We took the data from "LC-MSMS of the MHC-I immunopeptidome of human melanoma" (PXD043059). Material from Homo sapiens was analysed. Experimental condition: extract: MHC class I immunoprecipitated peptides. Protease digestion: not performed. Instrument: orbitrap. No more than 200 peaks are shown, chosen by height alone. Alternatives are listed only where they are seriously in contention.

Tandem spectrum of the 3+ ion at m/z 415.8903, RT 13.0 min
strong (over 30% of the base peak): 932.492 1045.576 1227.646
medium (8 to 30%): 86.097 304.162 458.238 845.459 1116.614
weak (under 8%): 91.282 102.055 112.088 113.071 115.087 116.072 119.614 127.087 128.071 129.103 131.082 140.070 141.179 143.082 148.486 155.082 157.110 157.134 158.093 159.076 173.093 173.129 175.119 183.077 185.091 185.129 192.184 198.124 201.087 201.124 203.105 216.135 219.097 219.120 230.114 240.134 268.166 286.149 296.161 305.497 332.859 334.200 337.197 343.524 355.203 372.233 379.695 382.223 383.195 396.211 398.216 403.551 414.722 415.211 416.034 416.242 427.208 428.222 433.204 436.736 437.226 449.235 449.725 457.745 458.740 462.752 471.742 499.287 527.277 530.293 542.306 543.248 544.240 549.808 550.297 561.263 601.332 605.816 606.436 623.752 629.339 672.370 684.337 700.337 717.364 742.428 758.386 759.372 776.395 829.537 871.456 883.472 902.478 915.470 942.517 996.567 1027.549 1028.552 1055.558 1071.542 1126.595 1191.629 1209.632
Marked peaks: 175.119 = y1 +R | 304.162 = y2 +E | 433.204 = y3 +E | 561.263 = y4 +Q | 717.364 = y5 +R | 845.459 = y6 +K | 932.492 = y7 +S | 1045.576 = y8 +I | 1116.614 = y9 +A | 201.087 = b2 +EA | 1071.542 = b9 | 157.110 = y1-H2O | 158.093 = y1-NH3 | 286.149 = y2-H2O | 543.248 = y4-H2O | 544.240 = y4-NH3 | 700.337 = y5-NH3 | 915.470 = y7-NH3 | 457.745 = y7-H2O²⁺ | 458.238 = y7-NH3²⁺ | 549.808 = y9-H2O²⁺ | 550.297 = y9-NH3²⁺ | 183.077 = b2-H2O | 296.161 = b3-H2O | 383.195 = b4-H2O | 334.200 = b6-H2O²⁺ | 462.752 = b8-H2O²⁺ | 102.055 = a1 | 173.093 = a2 | 157.134 = internal AI-CO | 173.129 = internal IS-CO | 185.129 = internal AI | 198.124 = internal SK-H2O | 201.124 = internal IS | 216.135 = internal SK | 372.233 = internal SKR | 542.306 = internal KRQE | 86.097 = immonium L/I | 112.088 = immonium R-NH3 | 458.740 = y7-NH3²⁺ iso1
Putative peptide: EAISKRQEER
Conf.: 99%
Runners-up: none close
Modifications: none
Share of listed intensity explained: 65%
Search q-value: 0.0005
Source protein: KRR1 small subunit processome component homolog (KRR1, Q13601)
Protein positions: 308-317
Order taken from the database: none
Likely interfering peptide: SAAAASPQK (2+, m/z 415.72): 159.076 = b2 | 230.114 = b3 | 530.293 = y5 | 601.332 = y6 | 672.370 = y7 | 684.337 = b8